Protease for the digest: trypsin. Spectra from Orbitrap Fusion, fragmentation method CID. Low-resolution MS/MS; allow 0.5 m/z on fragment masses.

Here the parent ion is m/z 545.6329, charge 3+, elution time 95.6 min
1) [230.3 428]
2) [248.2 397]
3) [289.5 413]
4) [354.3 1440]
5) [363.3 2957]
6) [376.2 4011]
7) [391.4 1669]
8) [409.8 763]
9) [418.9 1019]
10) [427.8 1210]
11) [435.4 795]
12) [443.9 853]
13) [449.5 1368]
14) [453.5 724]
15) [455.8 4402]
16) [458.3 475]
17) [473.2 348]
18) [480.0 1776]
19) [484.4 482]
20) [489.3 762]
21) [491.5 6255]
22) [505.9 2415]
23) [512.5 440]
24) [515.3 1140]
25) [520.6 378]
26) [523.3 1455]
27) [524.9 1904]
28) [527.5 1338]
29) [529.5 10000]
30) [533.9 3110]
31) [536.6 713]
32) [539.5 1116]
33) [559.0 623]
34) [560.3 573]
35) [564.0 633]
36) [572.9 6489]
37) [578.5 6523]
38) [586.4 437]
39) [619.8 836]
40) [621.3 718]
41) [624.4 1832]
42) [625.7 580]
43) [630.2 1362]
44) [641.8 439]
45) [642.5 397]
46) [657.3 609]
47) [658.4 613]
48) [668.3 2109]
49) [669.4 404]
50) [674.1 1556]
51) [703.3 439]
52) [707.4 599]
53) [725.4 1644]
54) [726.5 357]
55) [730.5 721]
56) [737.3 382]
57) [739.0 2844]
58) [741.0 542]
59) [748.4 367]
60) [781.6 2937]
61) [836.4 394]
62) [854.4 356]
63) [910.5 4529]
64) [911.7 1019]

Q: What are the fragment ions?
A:
y4^2+ 363.3
y1 376.2
b5^2+ 391.4
y5-H2O^2+ 418.9
y5^2+ 427.8
b6^2+ 455.8
y2-H2O 473.2
y6^2+ 484.4
y2 491.5
b7^2+ 529.5
y3-H2O 560.3
b8^2+ 572.9
y3 578.5
b9-H2O^2+ 621.3
b9^2+ 630.2
b4 668.3
b4 isotope 669.4
y4-H2O 707.4
y4 725.4
y4 isotope 726.5
y5-H2O 836.4
y5 854.4
b6 910.5

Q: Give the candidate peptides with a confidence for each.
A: (+229.16)-GFAYIEFSDK(+229.16), 99%

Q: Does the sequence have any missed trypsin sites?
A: It has none.

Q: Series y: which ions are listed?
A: y1, y2, y3, y4, y5 and y6.